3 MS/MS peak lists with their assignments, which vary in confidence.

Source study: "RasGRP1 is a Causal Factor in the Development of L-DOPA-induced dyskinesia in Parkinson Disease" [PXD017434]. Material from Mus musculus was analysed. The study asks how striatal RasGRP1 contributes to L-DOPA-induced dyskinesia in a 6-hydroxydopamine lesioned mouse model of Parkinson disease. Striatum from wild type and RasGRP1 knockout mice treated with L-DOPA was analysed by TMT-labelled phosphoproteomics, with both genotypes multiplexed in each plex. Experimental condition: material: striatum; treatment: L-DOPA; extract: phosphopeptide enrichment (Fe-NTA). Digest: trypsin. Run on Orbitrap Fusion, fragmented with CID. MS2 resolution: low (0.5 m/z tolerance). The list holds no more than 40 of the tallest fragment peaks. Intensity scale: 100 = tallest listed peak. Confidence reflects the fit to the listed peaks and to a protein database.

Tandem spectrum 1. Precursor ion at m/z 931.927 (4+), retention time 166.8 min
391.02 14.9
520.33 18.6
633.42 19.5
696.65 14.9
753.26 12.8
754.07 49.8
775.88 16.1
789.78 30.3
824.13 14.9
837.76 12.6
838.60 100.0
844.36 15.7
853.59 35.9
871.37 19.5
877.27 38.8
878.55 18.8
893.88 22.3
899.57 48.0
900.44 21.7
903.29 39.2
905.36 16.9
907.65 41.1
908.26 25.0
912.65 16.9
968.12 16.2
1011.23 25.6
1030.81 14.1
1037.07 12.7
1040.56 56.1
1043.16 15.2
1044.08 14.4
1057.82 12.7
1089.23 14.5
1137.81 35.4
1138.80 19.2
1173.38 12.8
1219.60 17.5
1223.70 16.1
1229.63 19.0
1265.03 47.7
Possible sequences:
#1 [TMT6plex]-QNPAK[TMT6plex]S[Phospho]EVIAVEESGPVYDS[Phospho]EDELEESR, 75%
#2 [TMT6plex]-QNPAK[TMT6plex]S[Phospho]EVIAVEESGPVY[Phospho]DSEDELEESR, 10%
#3 [TMT6plex]-QNPAK[TMT6plex]S[Phospho]EVIAVEES[Phospho]GPVYDSEDELEESR, 5%
Interpreted peaks, taking the likeliest candidate: 391.02 = y3, 520.33 = y4, 633.42 = y5, 789.78 = b11-H3PO4^2+, 838.60 = b11^2+, 877.27 = y7, 903.29 = b12^2+, 907.65 = precursor-H3PO4^4+, 1011.23 = b14^2+, 1030.81 = b15-H2O^2+, 1137.81 = b17^2+, 1173.38 = y9, 1219.60 = b18^2+

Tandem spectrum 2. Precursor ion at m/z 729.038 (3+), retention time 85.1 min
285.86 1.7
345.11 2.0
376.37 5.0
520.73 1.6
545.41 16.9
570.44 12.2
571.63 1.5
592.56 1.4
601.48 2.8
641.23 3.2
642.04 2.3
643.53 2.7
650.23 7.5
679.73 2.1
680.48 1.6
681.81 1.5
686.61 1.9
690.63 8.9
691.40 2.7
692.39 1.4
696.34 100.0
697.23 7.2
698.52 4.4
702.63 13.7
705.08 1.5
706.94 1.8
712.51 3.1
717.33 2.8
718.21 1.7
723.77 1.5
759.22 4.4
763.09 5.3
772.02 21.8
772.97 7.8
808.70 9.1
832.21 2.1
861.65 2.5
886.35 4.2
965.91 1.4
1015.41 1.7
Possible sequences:
#1 [TMT6plex]-DMS[Phospho]PSK[TMT6plex]DNMAPPK[TMT6plex], 90%
#2 [TMT6plex]-DMSPS[Phospho]K[TMT6plex]DNMAPPK[TMT6plex], 10%
PTMs: a TMT 6/10/11-plex tag on the N-terminus, phosphorylation on S3, a TMT 6/10/11-plex tag on K6 and a TMT 6/10/11-plex tag on K13
Calculated monoisotopic mass: 2184.0929 Da
Matched intensity: 71%
Cleavages seen: 5 of 12
Interpreted peaks, taking the likeliest candidate: 376.37 = y1, 545.41 = b3-H3PO4, 570.44 = y3, 571.63 = y3 iso1, 601.48 = b7-H3PO4^2+, 650.23 = b7^2+, 679.73 = y8^2+, 696.34 = precursor-H3PO4^3+, 698.52 = b8-H2O^2+, 759.22 = b10-H3PO4^2+, 763.09 = y10-H2O^2+, 772.02 = y10^2+, 808.70 = b10^2+, 886.35 = y6

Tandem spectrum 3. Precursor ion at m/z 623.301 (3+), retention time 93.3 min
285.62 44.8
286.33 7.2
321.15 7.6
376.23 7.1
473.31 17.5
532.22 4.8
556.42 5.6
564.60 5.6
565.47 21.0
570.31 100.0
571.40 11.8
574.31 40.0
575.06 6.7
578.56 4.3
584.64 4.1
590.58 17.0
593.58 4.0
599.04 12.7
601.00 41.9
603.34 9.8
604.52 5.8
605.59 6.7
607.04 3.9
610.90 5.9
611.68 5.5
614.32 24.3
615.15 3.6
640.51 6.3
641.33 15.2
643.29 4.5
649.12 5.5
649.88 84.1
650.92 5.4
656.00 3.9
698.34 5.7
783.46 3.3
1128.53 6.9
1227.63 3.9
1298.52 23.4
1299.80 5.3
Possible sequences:
#1 [TMT6plex]-DMSPS[Phospho]EGDVAPPK[TMT6plex], 55%
#2 [TMT6plex]-DMS[Phospho]PSEGDVAPPK[TMT6plex], 45%
Interpreted peaks, taking the likeliest candidate: 285.62 = y3^2+, 321.15 = y4^2+, 376.23 = y1, 473.31 = y2, 564.60 = b8^2+, 565.47 = b9-H3PO4^2+, 570.31 = y3, 571.40 = y3 iso1, 590.58 = precursor-H3PO4^3+, 601.00 = b10-H3PO4^2+, 614.32 = b9^2+, 641.33 = y4, 649.88 = b10^2+, 1128.53 = b8, 1298.52 = b10